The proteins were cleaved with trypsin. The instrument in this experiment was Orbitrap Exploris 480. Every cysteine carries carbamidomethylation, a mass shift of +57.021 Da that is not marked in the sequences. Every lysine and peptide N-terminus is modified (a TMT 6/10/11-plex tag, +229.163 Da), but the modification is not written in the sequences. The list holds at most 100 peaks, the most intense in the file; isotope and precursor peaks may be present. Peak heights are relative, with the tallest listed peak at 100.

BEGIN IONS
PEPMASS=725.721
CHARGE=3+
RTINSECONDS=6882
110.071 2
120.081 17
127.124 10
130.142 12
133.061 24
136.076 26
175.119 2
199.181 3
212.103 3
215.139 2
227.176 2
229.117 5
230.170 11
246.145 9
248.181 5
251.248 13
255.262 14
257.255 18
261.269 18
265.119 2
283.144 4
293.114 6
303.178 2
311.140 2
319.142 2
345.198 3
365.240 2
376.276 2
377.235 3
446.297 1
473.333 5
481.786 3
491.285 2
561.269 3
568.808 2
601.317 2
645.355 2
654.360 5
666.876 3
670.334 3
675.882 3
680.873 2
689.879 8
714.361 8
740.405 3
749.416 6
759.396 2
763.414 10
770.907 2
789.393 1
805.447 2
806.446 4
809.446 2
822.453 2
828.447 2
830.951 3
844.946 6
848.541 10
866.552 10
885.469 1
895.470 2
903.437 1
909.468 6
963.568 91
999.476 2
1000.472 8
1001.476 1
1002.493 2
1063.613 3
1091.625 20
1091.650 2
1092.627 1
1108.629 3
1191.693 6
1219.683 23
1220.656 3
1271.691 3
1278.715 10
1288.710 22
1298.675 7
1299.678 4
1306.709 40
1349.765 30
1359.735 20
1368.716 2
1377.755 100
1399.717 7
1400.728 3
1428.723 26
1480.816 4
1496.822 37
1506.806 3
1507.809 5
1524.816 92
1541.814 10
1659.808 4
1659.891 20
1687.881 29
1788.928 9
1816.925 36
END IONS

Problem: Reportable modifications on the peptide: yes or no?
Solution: No modification to report.

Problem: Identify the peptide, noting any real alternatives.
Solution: FNKDQQSAFYEILN (confidence 99%)

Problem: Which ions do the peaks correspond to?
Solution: 120.08 is imm F | 127.12 is tag reporter | 130.14 is tag reporter | 133.06 is y1 | 136.08 is imm Y | 199.18 is internal IL-CO | 227.18 is internal IL | 229.12 is y2-NH3 | 230.17 is intact tag | 246.15 is y2 | 265.12 is internal YE-CO | 283.14 is internal FY-CO | 293.11 is internal YE | 311.14 is internal FY | 377.24 is b1 | 491.29 is b2 | 645.36 is b7-NH3^2 | 680.87 is b8-NH3^2 | 848.54 is b3 | 963.57 is b4 | 1091.63 is b5 | 1092.63 is b5 M+1 | 1191.69 is a6 | 1219.68 is b6 | 1278.72 is a7 | 1288.71 is b7-H2O | 1306.71 is b7 | 1349.77 is a8 | 1359.74 is b8-H2O | 1377.76 is b8 | 1496.82 is a9 | 1506.81 is b9-H2O | 1507.81 is b9-NH3 | 1524.82 is b9 | 1659.89 is a10 | 1687.88 is b10 | 1788.93 is a11 | 1816.93 is b11

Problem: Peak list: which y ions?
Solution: y1 and y2.

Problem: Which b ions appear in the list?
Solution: b1, b2, b3, b4, b5, b6, b7, b8, b9, b10 and b11.

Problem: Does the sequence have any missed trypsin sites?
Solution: 1: after K3.

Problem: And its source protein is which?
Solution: Immunoglobulin G-binding protein A (spa, P38507, Staphylococcus aureus), residues 100 to 113.